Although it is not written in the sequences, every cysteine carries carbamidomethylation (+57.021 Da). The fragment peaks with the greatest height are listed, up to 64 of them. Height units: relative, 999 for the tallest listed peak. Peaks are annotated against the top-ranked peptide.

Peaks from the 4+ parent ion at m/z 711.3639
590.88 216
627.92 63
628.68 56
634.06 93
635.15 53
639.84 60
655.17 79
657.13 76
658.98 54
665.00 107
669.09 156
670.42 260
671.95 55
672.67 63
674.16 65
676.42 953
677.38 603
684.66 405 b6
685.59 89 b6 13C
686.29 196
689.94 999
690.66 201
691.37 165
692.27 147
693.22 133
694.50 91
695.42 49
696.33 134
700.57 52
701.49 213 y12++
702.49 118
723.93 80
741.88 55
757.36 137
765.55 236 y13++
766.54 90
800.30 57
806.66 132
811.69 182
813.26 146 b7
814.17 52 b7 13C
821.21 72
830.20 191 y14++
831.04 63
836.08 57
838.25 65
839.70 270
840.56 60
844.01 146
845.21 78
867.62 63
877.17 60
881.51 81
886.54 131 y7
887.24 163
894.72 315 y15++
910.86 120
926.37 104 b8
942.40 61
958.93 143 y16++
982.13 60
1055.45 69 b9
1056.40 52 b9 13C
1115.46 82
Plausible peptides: {"IAQLEEELEEEQGN[+0.9840]TELINDRLKK": "35%", "IAQLEEELEEEQGNTELIN[+0.9840]DRLKK": "30%", "IAQLEEELEEEQGNTELINDR[+0.9840]LKK": "15%", "IAQLEEELEEEQ[+0.9840]GNTELINDRLKK": "5%"}
The peaks do not settle the modification site.
Precursor neutral mass: 2841.426 Da

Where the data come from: Digested with trypsin. Fragmentation: CID. Fragments were measured at unit resolution, so match them within 0.5 m/z.